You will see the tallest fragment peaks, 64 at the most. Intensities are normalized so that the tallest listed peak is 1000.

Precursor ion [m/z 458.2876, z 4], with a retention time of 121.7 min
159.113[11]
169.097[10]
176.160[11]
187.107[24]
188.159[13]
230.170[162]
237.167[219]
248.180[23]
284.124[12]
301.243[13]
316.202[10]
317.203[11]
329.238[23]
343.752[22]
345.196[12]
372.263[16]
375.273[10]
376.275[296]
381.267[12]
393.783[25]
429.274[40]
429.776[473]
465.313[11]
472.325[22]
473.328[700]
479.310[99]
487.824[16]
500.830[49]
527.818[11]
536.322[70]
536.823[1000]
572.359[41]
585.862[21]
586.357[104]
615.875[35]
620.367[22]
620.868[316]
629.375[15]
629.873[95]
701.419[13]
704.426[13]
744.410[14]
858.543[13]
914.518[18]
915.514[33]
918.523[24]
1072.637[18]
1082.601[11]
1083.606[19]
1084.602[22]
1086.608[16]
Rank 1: [TMT6plex]-VK[TMT6plex]GDVDVSVPK[TMT6plex]
Est. probability: 0.99
Competing matches: none close
Error: -1.0 ppm
Matched intensity: 85%
Bonds covered: 10 of 10
From protein: Neuroblast differentiation-associated protein AHNAK (AHNAK, Q09666)
Species: Homo sapiens
Observed mass: 1829.121 Da
Residues the ladder does not order: none
Identified fragments: 536.823 -> b6^2 | 473.328 -> y2 | 429.776 -> b4^2 | 620.868 -> b8-H2O^2 | 376.275 -> y1 | 237.167 -> y2^2 | 230.170 -> cleaved tag | 586.357 -> b7^2 | 479.310 -> b5^2 | 629.873 -> b8^2 | 187.107 -> internal VS | 329.238 -> b1 | 343.752 -> b2^2 | 1072.637 -> b6 | 372.263 -> b3^2 | 301.243 -> a1 | 858.543 -> b4 | 527.818 -> b6-H2O^2 | 159.113 -> internal VS-CO | 169.097 -> internal VS-H2O

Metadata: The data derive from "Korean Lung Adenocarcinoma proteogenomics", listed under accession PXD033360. Sampled organism(s): Homo sapiens. The sample: material: lung tissue; clinical group: never-smoker lung adenocarcinoma without EGFR or ALK alteration; extract: tryptic peptides, high-pH reversed-phase fraction, global proteome; fraction: 7. The sample was digested using trypsin. Instrument: Q Exactive; fragmentation: HCD.